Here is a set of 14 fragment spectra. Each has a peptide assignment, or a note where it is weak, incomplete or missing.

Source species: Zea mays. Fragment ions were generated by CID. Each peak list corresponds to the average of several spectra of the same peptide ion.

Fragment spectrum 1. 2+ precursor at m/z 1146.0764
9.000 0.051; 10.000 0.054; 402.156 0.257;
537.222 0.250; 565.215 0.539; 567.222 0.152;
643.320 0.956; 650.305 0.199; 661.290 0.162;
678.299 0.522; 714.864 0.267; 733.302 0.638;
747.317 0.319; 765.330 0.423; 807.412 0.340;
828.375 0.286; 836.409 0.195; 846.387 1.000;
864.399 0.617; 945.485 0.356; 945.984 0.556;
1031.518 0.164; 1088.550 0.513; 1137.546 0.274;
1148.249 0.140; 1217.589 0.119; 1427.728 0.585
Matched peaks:
* 402.156 = b4
* 537.222 = a5
* 565.215 = b5
* 643.320 = y5
* 650.305 = a6
* 678.299 = b6
* 747.317 = b7-H2O
* 765.330 = b7
* 807.412 = y14++
* 836.409 = a8
* 846.387 = b8-H2O
* 864.399 = b8
* 945.485 = y16++
* 945.984 = y16++ isotope
* 1031.518 = y8
* 1088.550 = y9
* 1137.546 = parent-NH3++
* 1217.589 = y10
* 1427.728 = y12
Peptide call: SQADYISVPIEGPYKPAHYR (confidence 0.90)

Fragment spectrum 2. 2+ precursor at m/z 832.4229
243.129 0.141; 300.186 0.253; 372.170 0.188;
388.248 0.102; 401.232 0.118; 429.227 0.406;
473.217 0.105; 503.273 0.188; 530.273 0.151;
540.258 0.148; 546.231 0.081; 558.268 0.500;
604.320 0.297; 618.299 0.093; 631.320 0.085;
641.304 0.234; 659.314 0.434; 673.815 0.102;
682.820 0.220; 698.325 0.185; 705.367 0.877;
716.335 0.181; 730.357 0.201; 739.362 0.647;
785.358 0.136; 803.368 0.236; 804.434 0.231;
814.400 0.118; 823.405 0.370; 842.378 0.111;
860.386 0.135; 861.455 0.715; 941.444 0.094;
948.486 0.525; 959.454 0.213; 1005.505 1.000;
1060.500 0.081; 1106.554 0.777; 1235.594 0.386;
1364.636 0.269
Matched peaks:
* 243.129 = internal IE
* 300.186 = b3
* 372.170 = internal IEE
* 388.248 = y3
* 401.232 = a4
* 429.227 = b4
* 473.217 = internal IEET
* 503.273 = y4
* 530.273 = a5
* 540.258 = b5-H2O
* 558.268 = b5
* 604.320 = y5
* 618.299 = y12++
* 631.320 = a6
* 641.304 = b6-H2O
* 659.314 = b6
* 673.815 = y13-H2O++
* 682.820 = y13++
* 698.325 = b7-H2O
* 705.367 = y6
* 716.335 = b7
* 730.357 = y14-H2O++
* 739.362 = y14++
* 785.358 = b8-H2O
* 803.368 = b8
* 804.434 = y7
* 823.405 = parent-H2O++
* 842.378 = b9-H2O
* 860.386 = b9
* 861.455 = y8
* 941.444 = b10-H2O
* 948.486 = y9
* 959.454 = b10
* 1005.505 = y10
* 1060.500 = b11
* 1106.554 = y11
* 1235.594 = y12
* 1364.636 = y13
Peptide call: SVIEETGSGVTTDQLK (confidence 0.99)

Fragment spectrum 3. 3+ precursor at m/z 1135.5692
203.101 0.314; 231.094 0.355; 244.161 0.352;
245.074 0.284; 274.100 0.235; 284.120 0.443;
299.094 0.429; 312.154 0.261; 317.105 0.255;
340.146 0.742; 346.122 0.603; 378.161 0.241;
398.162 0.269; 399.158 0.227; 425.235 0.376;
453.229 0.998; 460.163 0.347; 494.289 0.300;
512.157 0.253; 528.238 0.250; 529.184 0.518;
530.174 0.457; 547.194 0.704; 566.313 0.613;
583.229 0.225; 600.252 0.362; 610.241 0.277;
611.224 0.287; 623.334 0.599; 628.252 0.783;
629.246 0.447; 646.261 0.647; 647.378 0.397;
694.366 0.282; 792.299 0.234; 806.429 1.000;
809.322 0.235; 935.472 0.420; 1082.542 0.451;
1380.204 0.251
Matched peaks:
* 203.101 = a2
* 231.094 = b2
* 244.161 = y2
* 274.100 = internal SAD
* 299.094 = internal DNS-H2O
* 317.105 = internal DNS
* 346.122 = b3
* 378.161 = internal DYV
* 460.163 = b4
* 529.184 = b5-H2O
* 530.174 = b5-NH3
* 547.194 = b5
* 628.252 = b6-H2O
* 629.246 = b6-H2O isotope
* 646.261 = b6
* 647.378 = y5
* 792.299 = b7-NH3
* 809.322 = b7
* 1380.204 = y25++
Peptide call: TEDNSVYSADYVMVSASLGVLQSDLIQFKPK (confidence 0.90)

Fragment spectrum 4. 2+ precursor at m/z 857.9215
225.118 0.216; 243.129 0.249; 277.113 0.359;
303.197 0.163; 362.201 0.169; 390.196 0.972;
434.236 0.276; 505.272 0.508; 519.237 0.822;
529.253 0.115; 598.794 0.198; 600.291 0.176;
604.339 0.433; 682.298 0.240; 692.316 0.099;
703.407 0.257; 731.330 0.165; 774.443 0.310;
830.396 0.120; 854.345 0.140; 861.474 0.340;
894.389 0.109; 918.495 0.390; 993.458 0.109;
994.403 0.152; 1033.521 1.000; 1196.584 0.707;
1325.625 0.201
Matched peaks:
* 225.118 = b2-H2O
* 243.129 = b2
* 277.113 = internal FE
* 303.197 = y3
* 362.201 = a3
* 390.196 = b3
* 434.236 = y4
* 505.272 = y5
* 519.237 = b4
* 598.794 = y12++
* 604.339 = y6
* 682.298 = b5
* 703.407 = y7
* 774.443 = y8
* 854.345 = b7
* 861.474 = y9
* 918.495 = y10
* 994.403 = b9-H2O
* 1033.521 = y11
* 1196.584 = y12
* 1325.625 = y13
Peptide call: (ac)-SIFEYN(deam)GSAVVAMVGK (confidence 0.99)

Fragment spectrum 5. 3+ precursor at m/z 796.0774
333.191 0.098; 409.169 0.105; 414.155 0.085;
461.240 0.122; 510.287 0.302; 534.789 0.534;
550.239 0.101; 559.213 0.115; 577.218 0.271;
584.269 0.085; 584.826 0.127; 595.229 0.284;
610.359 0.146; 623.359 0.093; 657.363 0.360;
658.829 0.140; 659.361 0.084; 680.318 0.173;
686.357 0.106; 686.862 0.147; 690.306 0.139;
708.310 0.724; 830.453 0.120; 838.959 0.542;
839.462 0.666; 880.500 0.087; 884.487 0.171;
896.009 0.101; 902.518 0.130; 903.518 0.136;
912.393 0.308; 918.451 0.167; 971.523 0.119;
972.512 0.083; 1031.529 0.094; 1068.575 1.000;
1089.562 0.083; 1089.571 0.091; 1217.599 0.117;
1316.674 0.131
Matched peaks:
* 333.191 = y2
* 510.287 = internal PLLGE
* 577.218 = b6-H2O
* 595.229 = b6
* 680.318 = a7
* 690.306 = b7-H2O
* 708.310 = b7
* 918.451 = b9
* 1031.529 = b10
* 1217.599 = b12
* 1316.674 = b13
Peptide call: SADYSAIPLLGEVPSN(deam)LPVQ(deam)WK (confidence 0.90)

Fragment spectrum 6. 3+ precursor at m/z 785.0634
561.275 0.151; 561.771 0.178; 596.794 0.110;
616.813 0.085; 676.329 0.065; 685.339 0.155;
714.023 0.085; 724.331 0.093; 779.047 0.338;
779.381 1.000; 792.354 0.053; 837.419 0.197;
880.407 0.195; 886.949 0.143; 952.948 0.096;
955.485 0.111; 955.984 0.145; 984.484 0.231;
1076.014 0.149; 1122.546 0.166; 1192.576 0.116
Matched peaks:
* 561.275 = y9++
* 561.771 = y9++ isotope
* 596.794 = y10++
* 616.813 = b12++
* 676.329 = b13-H2O++
* 685.339 = b13++
* 724.331 = y6
* 779.047 = parent-H2O+++
* 779.381 = parent-NH3+++
* 837.419 = y7
* 880.407 = b8
* 886.949 = y16++
* 955.485 = y17++
* 955.984 = y17++ isotope
* 984.484 = y8
* 1192.576 = y10
Peptide call: QSLDHDIAPAIAHFLNC(cam)FVGK (confidence 0.90)

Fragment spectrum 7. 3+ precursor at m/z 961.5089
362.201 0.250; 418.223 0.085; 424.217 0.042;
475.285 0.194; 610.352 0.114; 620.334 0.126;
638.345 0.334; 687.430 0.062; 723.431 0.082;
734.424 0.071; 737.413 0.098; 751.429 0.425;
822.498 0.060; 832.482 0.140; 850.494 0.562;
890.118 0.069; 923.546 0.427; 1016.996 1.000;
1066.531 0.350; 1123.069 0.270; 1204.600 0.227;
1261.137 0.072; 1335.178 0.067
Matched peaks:
* 362.201 = b3
* 418.223 = y4
* 424.217 = internal FLY
* 475.285 = b4
* 610.352 = a5
* 620.334 = b5-H2O
* 638.345 = b5
* 723.431 = a6
* 751.429 = b6
* 822.498 = a7
* 832.482 = b7-H2O
* 850.494 = b7
* 890.118 = y24+++
* 1016.996 = y19++
* 1066.531 = y20++
* 1123.069 = y21++
* 1204.600 = y22++
* 1261.137 = y23++
Peptide call: TLFLYLVPIMDDSAHLHGITNIPSSK (confidence 0.60)

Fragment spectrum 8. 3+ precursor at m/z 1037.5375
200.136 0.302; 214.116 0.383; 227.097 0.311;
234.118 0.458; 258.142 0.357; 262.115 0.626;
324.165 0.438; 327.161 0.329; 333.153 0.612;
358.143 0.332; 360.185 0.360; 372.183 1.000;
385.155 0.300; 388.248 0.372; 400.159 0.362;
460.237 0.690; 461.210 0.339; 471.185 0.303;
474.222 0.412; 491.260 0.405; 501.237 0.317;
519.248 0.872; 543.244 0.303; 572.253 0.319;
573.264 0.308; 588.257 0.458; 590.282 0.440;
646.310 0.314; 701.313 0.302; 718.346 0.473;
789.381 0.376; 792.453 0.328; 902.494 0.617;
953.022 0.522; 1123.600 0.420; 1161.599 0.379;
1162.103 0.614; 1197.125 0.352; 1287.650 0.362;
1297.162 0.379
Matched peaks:
* 200.136 = internal AK
* 214.116 = internal VN
* 234.118 = internal NF-CO
* 258.142 = b3
* 262.115 = internal NF
* 333.153 = internal NFA
* 372.183 = b4
* 388.248 = y3
* 461.210 = internal NFAQ
* 491.260 = a5
* 501.237 = b5-H2O
* 519.248 = b5
* 573.264 = b6-NH3
* 590.282 = b6
* 701.313 = b7-NH3
* 718.346 = b7
* 789.381 = b8
* 792.453 = y7
* 902.494 = y17++
* 953.022 = y18++
* 1123.600 = y10
* 1161.599 = y22++
* 1162.103 = y22++ isotope
* 1197.125 = y23++
* 1287.650 = y25-H2O++
Peptide call: TGVNFAQAGC(cam)SITPAKPTSVSPFSFGLQIK (confidence 0.90)

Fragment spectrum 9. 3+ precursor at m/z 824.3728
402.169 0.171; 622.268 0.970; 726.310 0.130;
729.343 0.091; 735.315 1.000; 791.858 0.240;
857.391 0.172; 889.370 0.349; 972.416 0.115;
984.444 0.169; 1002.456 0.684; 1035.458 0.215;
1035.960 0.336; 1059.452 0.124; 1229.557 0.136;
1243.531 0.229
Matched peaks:
* 402.169 = b3
* 622.268 = y11++
* 726.310 = y13-H2O++
* 735.315 = y13++
* 791.858 = y14++
* 857.391 = y7
* 889.370 = b7
* 972.416 = y8
* 984.444 = b8-H2O
* 1002.456 = b8
* 1035.458 = y18++
* 1035.960 = y18++ isotope
* 1059.452 = y9
* 1243.531 = y11
Peptide call: SWQPQDFLPEPSSDGFYDEVK (confidence 0.90)

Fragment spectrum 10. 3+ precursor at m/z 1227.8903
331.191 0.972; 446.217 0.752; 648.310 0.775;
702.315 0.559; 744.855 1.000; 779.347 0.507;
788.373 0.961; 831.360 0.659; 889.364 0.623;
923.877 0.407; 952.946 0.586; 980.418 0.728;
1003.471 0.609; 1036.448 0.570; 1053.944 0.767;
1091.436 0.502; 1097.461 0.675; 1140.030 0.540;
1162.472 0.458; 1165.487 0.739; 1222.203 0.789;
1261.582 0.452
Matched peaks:
* 331.191 = y3
* 446.217 = y4
* 648.310 = y6
* 702.315 = b7
* 744.855 = y13++
* 779.347 = y7
* 788.373 = y14++
* 831.360 = b8
* 952.946 = y17++
* 1003.471 = y18++
* 1036.448 = y9
* 1091.436 = b10
* 1162.472 = b11
* 1165.487 = y10
* 1222.203 = parent-NH3+++
Peptide call: TAAAQQMEMEANQSGQTSLESPLLEQEMTTDPSK (confidence 0.90)

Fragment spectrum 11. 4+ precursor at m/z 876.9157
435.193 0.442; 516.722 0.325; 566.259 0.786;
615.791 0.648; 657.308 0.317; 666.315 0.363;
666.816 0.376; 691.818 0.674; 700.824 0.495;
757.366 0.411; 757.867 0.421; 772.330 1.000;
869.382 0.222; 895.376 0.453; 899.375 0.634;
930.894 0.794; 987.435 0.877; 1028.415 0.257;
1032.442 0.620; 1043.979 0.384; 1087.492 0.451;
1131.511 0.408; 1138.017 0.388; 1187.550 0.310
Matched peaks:
* 435.193 = b8++
* 516.722 = b9++
* 566.259 = b10++
* 615.791 = b11++
* 657.308 = b6
* 666.315 = b12++
* 666.816 = b12++ isotope
* 700.824 = b13-H2O++
* 757.366 = b14-H2O++
* 757.867 = b14-H2O++ isotope
* 772.330 = b7
* 869.382 = b8
* 895.376 = y16++
* 899.375 = y9
* 930.894 = y17++
* 987.435 = y18++
* 1028.415 = y10
* 1032.442 = b9
* 1043.979 = y19++
* 1087.492 = y20++
* 1131.511 = b10
* 1138.017 = y21++
* 1187.550 = y22++
Peptide call: RPASNMDPYVVTSLIAETTMLWEPSHSN(deam)GDGK (confidence 0.90)

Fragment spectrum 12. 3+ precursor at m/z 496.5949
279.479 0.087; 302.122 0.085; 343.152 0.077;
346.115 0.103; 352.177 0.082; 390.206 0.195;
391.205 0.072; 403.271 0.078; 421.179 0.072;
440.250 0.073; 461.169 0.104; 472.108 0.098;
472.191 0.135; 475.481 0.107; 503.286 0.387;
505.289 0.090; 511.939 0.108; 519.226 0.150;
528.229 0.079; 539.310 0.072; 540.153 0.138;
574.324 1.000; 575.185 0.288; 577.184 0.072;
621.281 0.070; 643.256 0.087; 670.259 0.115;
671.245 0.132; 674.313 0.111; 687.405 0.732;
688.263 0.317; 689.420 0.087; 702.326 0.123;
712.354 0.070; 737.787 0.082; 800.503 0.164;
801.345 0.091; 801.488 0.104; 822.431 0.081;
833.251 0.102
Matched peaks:
* 343.152 = internal NDL
* 346.115 = b3
* 390.206 = y3
* 391.205 = y3 isotope
* 472.191 = internal ENDL
* 503.286 = y4
* 574.324 = y5
* 575.185 = b5
* 670.259 = b6-H2O
* 671.245 = b6-NH3
* 687.405 = y6
* 688.263 = b6
* 800.503 = y7
* 801.345 = b7
Peptide call: SEENDLILAISQR (confidence 0.99)

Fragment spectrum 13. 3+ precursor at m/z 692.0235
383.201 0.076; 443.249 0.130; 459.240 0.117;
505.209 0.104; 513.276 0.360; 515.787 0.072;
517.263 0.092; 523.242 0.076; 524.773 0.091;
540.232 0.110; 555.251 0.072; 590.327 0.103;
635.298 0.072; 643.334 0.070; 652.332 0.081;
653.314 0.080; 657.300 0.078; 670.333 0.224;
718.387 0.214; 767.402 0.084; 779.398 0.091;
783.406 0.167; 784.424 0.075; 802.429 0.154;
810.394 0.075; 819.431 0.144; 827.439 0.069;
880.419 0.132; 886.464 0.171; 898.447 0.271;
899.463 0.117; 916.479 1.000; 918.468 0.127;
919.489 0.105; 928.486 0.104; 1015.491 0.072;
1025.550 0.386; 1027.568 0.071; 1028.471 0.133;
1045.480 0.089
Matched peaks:
* 443.249 = internal TLLD
* 540.232 = b5-NH3
* 590.327 = y5
* 652.332 = b6-H2O
* 653.314 = b6-NH3
* 657.300 = internal PTQMQA
* 670.333 = b6
* 718.387 = y6
* 783.406 = b7
* 819.431 = y7
* 880.419 = b8-H2O
* 898.447 = b8
* 899.463 = y8-NH3
* 916.479 = y8
* 1028.471 = b9-NH3
* 1045.480 = b9
Peptide call: QPETTLLDM(ox)LPTQMQAIK (confidence 0.90)

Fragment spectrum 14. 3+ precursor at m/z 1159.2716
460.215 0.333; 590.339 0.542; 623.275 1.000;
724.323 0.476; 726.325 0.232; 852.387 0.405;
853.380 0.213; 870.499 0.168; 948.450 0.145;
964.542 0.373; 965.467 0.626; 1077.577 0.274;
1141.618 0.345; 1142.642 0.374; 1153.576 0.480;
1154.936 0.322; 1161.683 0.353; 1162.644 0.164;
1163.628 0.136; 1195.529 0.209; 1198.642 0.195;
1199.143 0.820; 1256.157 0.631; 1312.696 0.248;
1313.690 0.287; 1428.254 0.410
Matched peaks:
* 460.215 = b4
* 623.275 = b5
* 724.323 = b6
* 852.387 = b7
* 853.380 = b7 isotope
* 870.499 = y7
* 948.450 = b8-NH3
* 964.542 = y17++
* 965.467 = b8
* 1141.618 = y20++
* 1153.576 = parent-NH3+++
* 1198.642 = y21++
* 1256.157 = y22++
* 1312.696 = y23++
Peptide call: SC(cam)VLYTQLDNPEQPLVNVEVVAHVTRPELR (confidence 0.90)